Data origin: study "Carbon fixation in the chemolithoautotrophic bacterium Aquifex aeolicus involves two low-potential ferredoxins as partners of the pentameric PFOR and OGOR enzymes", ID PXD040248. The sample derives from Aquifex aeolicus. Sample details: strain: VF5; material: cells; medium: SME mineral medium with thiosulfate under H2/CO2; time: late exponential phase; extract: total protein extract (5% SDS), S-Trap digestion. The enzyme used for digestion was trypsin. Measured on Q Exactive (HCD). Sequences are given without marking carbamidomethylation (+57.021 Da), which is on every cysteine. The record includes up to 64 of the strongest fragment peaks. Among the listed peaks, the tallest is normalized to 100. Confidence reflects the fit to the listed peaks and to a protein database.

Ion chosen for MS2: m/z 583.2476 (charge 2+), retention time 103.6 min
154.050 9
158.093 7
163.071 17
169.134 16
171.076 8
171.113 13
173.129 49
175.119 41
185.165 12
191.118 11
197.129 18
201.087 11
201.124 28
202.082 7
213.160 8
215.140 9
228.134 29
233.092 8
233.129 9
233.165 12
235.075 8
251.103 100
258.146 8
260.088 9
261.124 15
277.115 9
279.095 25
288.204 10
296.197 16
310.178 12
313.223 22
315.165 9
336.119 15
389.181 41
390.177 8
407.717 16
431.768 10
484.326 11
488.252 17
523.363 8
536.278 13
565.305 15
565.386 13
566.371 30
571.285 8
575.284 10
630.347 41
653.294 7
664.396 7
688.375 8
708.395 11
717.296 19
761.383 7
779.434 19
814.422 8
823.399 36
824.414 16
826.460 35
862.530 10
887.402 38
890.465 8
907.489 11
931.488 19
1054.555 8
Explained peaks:
y2 +YK	310.178
y5 +M[Oxidation]EM	717.296
y7 +GL	887.402
b2 +DY	279.095
b3 +G	336.119
y4-NH3^2	277.115
y5-CH4SO	653.294
y7-CH4SO	823.399
a2	251.103
Interpretation: DYGLM[Oxidation]EMYK (55%); alternatively DYGLMEM[Oxidation]YK (40%)
Same sequence; the site is what is uncertain.
Protein match: DNA-directed RNA polymerase subunit beta (rpoB, O67762); Species: Aquifex aeolicus; Observed mass: 1164.481 Da